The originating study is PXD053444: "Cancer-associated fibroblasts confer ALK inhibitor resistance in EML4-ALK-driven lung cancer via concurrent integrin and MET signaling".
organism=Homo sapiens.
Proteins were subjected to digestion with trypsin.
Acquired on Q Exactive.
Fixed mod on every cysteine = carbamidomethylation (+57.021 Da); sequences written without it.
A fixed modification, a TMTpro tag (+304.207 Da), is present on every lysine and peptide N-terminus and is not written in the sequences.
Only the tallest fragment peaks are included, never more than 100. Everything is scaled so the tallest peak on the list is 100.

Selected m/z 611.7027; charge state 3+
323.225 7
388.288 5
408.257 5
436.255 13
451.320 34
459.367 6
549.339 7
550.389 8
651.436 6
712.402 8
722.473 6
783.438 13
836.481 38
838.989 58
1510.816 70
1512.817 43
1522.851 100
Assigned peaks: 451.32 (y1 +K); 550.39 (y2 +V); 651.44 (y3 +T); 722.47 (y4 +A); 436.26 (b1 +M); 549.34 (b2 +L); 712.40 (b3 +Y); 783.44 (b4 +A); 408.26 (a1)
Peptide call: MLYAATRATVK
P(correct): 99%
Modifications: only the fixed ones
Elemental formula: C70[13C]14H143N17[15N]4O21S
Calculated monoisotopic mass: 1832.0839 Da
Bonds covered: 8 of 10
From protein: Twinfilin-2 (TWF2, Q6IBS0)
Position in protein: 99-109
Protein's organism: Homo sapiens